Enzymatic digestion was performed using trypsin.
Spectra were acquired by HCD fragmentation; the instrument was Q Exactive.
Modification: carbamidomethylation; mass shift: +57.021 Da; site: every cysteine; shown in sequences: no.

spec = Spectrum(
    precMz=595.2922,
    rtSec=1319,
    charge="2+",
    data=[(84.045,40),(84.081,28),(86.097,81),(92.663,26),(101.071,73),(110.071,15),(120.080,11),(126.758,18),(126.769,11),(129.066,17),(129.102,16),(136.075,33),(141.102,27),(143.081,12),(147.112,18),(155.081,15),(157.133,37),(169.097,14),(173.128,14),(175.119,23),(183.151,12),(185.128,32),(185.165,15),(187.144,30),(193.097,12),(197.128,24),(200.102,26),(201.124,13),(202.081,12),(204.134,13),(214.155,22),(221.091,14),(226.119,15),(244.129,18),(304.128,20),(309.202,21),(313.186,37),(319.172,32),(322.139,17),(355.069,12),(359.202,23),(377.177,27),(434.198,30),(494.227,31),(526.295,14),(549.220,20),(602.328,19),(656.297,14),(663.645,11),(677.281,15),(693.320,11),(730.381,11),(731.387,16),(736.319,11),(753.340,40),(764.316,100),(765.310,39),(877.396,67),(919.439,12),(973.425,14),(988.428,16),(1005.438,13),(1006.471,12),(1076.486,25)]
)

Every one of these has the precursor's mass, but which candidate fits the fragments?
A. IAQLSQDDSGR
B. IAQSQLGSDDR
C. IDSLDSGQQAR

A, IAQLSQDDSGR. b and y ions with a match: 10 for A, 6 for B and 2 for C.

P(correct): 99%
Fragment assignments:
- y1, 175.119
- y3, 319.172
- y4, 434.198
- y5, 549.220
- y6, 677.281
- y7, 764.316
- y8, 877.396
- y10, 1076.486
- b2, 185.128
- b3, 313.186
- y9-NH3, 988.428
- y9-H2O^2, 494.227
- a2, 157.133
- immonium Q-NH3, 84.045
- immonium L/I, 86.097
- immonium Q, 101.071